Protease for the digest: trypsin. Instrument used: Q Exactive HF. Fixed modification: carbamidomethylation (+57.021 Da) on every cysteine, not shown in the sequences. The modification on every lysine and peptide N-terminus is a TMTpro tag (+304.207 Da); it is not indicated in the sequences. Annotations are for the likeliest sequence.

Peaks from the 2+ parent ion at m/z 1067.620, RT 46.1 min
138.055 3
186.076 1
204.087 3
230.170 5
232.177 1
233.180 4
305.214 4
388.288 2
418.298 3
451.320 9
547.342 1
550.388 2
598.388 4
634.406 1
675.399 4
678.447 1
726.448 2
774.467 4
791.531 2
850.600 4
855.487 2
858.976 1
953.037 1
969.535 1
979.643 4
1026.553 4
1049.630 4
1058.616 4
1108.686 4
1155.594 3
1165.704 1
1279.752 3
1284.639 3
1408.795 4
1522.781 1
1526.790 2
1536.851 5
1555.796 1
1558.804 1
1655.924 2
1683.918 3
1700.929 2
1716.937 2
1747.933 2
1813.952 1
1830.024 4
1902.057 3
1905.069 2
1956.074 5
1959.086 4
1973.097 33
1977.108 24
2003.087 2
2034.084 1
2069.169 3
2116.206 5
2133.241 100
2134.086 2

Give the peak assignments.
451.320,y1 +K
598.388,y2 +F
726.448,y3 +Q
855.487,y4 +E
969.535,y5 +N
1026.553,y6 +G
1155.594,y7 +E
1284.639,y8 +E
1716.937,y9 +K
858.976,y9²⁺
418.298,b1 +L
850.600,b2 +K
979.643,b3 +E
1108.686,b4 +E
1165.704,b5 +G
1279.752,b6 +N
1408.795,b7 +E
1536.851,b8 +Q
1683.918,b9 +F
1655.924,a9
1058.616,prec-H2O²⁺
305.214,cleaved tag

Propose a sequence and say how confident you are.
LKEEGNEQFK
Probability: 99%
Other contenders: none

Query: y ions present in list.
y1, y2, y3, y4, y5, y6, y7, y8 and y9.

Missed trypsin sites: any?
The count is 1, after K2.

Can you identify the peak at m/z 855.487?
m/z 855.487 is due to y4, that is, the last 4 residues (EQFK), charge 1+.